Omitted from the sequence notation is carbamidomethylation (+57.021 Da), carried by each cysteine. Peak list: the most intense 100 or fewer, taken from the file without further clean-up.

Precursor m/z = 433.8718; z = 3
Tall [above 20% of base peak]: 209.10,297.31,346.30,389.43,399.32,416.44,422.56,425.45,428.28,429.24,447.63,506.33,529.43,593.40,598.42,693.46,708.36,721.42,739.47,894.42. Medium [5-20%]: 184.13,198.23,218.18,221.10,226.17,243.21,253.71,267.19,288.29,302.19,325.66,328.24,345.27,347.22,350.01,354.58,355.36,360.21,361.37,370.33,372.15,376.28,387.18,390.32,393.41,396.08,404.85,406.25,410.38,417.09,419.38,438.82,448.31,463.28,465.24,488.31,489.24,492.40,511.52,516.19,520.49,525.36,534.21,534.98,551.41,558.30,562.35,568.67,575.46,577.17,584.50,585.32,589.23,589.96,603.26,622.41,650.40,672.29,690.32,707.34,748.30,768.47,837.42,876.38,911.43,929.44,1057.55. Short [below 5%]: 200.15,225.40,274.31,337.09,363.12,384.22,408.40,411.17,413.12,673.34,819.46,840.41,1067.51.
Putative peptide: NKYGEDSCKAK (prob. 0.99)
Error: +0.8 ppm; Backbone bonds with an ion: 8 of 10; Protein: Titin (TTN, A0ABM5EUM0); Species: Pogona vitticeps; Measured neutral mass: 1298.594 Da; Residues whose order the peaks leave open: N1-K2, A10-K11
Matched peaks: 529.43 [y9++], 593.40 [y5 or y10++], 894.42 [y8], 428.28 [precursor-H2O+++], 297.31 [y5++], 708.36 [y6], 447.63 [y8++], 506.33 [y4], 346.30 [y3], 354.58 [y6++ or b6++], 837.42 [y7], 226.17 [b2-NH3], 218.18 [y2], 410.38 [y7-H2O++], 488.31 [y4-H2O], 707.34 [b6], 243.21 [b2], 406.25 [b3], 584.50 [y10-H2O++], 1057.55 [y9], 345.27 [b6-H2O++], 253.71 [y4++], 419.38 [y7++], 463.28 [b4], 328.24 [y3-H2O], 200.15 [y2-H2O], 819.46 [y7-H2O]

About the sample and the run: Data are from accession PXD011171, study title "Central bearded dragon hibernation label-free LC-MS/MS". The sample material stems from Pogona vitticeps. Peptides were produced with trypsin as the protease. Spectra from Orbitrap Fusion Lumos. Fragment masses are of low resolution, good to about 0.5 m/z.